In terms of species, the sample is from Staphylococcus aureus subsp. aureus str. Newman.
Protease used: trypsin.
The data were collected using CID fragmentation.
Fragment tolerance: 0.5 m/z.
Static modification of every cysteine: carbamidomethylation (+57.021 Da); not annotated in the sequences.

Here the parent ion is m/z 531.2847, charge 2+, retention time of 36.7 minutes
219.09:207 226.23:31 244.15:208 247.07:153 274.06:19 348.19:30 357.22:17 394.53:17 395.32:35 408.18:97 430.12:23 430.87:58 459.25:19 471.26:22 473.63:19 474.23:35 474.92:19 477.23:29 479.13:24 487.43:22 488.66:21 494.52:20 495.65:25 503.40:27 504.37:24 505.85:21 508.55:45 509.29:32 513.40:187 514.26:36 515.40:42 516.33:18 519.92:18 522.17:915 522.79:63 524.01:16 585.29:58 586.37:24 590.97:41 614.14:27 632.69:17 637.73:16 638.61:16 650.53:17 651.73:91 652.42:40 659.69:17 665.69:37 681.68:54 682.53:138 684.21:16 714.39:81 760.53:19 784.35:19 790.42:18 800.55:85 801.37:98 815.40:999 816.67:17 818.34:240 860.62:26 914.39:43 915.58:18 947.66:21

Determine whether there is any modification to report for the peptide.
Modifications to report: none.

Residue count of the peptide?
Its length is 9 residues.

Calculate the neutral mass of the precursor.
The expression (m/z − 1.00728) × 2 evaluates to 1060.555 Da.

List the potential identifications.
FVTENNIPK
How sure: almost certain
Lower-ranked matches: -

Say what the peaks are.
219.09 (a(2)); 244.15 (y(2)); 247.07 (b(2)); 348.19 (b(3)); 357.22 (y(3)); 408.18 (y(7)^2); 471.26 (y(4)); 477.23 (b(4)); 522.17 (parent-18^2); 585.29 (y(5)); 586.37 (y(5) 13C); 714.39 (y(6)); 801.37 (b(7)-17); 815.40 (y(7)); 818.34 (b(7)); 914.39 (y(8)); 915.58 (y(8) 13C)

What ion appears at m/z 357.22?
m/z 357.22 is identified as y(3), representing the last 3 residues (IPK), charge 1+.